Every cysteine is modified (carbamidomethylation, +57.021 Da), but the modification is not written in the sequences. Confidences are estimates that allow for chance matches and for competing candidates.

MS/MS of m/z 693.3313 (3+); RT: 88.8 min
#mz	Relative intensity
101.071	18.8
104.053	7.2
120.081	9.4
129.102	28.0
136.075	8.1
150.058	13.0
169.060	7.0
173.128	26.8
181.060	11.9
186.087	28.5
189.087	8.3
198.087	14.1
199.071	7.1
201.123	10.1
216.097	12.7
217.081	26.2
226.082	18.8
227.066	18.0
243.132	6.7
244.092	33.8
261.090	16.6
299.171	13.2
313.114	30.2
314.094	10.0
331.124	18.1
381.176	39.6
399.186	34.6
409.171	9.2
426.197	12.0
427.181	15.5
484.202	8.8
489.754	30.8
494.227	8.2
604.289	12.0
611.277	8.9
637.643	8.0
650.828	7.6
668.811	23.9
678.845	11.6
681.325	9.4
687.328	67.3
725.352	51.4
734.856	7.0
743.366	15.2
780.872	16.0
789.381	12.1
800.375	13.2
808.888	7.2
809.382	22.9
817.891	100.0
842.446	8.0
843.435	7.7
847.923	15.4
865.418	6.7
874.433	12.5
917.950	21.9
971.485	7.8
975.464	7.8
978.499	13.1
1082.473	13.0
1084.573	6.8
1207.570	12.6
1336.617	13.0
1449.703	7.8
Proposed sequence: QDSIGQLENDLRNTKSEM
Certainty: near certain, 99%
PTMs: none | Formula: C83H140N26O34S | Theoretical neutral mass: 2076.9746 Da | Matched intensity: 76% | Source protein: Alpha-internexin (INA, Q16352) | Species: Homo sapiens | Observed mass: 2076.972 Da | Cleavage: one end was not made by the enzyme | Order taken from the database: N9-D10, R12-T14, K15-E17
Fragment matches: 817.891 (y14(2+)), 687.328 (precursor-18(3+)), 725.352 (y12(2+)), 244.092 (b2), 489.754 (y8(2+)), 313.114 (b3-18), 186.087 (int(GQ)), 173.128 (int(SI-28)), 217.081 (int(SE)), 668.811 (y11(2+)), 809.382 (y14-17(2+)), 917.950 (y16(2+)), 101.071 (a1), 226.082 (b2-18), 331.124 (b3), 227.066 (b2-17), 261.090 (y2-18), 780.872 (y13-17(2+)), 427.181 (b4-17), 847.923 (b15-18(2+)), 299.171 (int(IGQ)), 978.499 (y8), 150.058 (y1), 1336.617 (y11), 1082.473 (b10-18), 216.097 (a2), 1207.570 (y10), 874.433 (y15(2+)), 789.381 (y13(2+)), 426.197 (b4-18), 604.289 (y10(2+)), 201.123 (int(SI)), 314.094 (b3-17), 611.277 (b6-18), 484.202 (b5-17), 189.087 (int(SE-28)), 494.227 (y4), 1449.703 (y12), 975.464 (y17(2+)), 808.888 (y14-18(2+)), 104.053 (M immonium), 199.071 (int(SE-18)), 243.132 (int(LE)), 865.418 (y7)

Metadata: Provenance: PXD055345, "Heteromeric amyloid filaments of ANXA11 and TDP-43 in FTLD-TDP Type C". The sample comes from Homo sapiens. Experimental condition: material: prefrontal cortex, sarkosyl-insoluble filament extract; clinical group: FTLD-TDP type C; extract: sarkosyl-insoluble, chymotrypsin digest; fraction: 2. Digestion protease: chymotrypsin. Instrument and fragmentation method: Q Exactive Plus, HCD.